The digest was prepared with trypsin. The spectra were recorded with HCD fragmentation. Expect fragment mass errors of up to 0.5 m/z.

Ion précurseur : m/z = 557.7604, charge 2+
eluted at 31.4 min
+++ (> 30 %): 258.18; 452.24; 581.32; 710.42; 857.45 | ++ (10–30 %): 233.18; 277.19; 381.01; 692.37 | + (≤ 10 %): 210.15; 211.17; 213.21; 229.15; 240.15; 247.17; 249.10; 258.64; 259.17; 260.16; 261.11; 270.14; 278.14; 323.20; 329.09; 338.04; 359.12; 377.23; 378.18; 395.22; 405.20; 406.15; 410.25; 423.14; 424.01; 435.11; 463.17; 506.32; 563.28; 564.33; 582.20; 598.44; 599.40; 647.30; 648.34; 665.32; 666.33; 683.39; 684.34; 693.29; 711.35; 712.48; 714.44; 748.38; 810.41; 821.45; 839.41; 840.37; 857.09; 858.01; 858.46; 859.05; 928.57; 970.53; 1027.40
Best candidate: SGLFEQ[Deamidated]GGYR (very high)
PTMs: deamidation on Q6; Explained intensity: 66%; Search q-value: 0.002; Observed mass: 1113.506 Da; Order taken from the database: S1-G2, G8-R10
Assigned peaks: 240.15: b3-H2O, 258.18: b3, 395.22: y3, 405.20: b4, 452.24: y4, 506.32: a5, 563.28: y5-H2O, 581.32: y5, 582.20: y5 M+1, 692.37: y6-H2O or a7, 710.42: y6, 711.35: y6 M+1, 839.41: y7-H2O, 840.37: y7-NH3, 857.45: y7, 970.53: y8